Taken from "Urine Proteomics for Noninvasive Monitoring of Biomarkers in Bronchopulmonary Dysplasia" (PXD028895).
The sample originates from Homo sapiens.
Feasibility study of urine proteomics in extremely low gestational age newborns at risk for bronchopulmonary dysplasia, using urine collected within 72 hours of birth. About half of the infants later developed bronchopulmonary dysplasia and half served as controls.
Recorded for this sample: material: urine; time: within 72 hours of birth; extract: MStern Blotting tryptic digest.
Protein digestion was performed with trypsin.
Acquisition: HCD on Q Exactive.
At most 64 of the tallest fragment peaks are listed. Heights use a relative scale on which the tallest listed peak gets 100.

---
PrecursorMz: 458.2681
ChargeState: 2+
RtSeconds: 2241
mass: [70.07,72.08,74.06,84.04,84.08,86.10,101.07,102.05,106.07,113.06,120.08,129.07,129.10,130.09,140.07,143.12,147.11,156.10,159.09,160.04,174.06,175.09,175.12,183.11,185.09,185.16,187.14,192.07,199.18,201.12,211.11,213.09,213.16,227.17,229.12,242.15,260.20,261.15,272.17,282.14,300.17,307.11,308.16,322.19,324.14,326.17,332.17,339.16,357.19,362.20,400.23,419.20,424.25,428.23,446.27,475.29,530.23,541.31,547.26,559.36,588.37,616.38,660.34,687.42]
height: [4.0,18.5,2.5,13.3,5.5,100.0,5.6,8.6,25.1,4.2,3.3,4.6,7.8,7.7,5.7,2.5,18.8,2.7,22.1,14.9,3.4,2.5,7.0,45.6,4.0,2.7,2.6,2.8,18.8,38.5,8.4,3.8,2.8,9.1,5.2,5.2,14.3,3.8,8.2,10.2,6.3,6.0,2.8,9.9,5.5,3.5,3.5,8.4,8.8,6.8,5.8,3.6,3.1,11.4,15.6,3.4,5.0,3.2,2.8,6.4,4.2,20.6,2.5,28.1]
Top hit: EVAGLWIK (confidence 0.99)
Modified residues: none
Elemental formula: C44H70N10O11
Calculated monoisotopic mass: 914.5226 Da
Share of listed intensity explained: 62%
Bonds covered: 6 of 7
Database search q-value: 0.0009
Protein: Ganglioside GM2 activator (GM2A, P17900)
Protein positions: 89-96
Species: Homo sapiens
Order not shown by the fragments: E1-V2
What each peak is: 147.11 -> y1; 260.20 -> y2; 446.27 -> y3; 559.36 -> y4; 616.38 -> y5; 687.42 -> y6; 229.12 -> b2; 129.10 -> y1-H2O; 130.09 -> y1-NH3; 211.11 -> b2-H2O; 282.14 -> b3-H2O; 339.16 -> b4-H2O; 102.05 -> a1; 201.12 -> a2; 101.07 -> int(AG-CO); 129.07 -> int(AG); 242.15 -> int(AGL); 272.17 -> int(LW-CO); 300.17 -> int(LW); 357.19 -> int(GLW); 428.23 -> int(AGLW); 72.08 -> imm V; 84.04 -> imm E-H2O; 84.08 -> imm K-NH3; 86.10 -> imm L/I; 159.09 -> imm W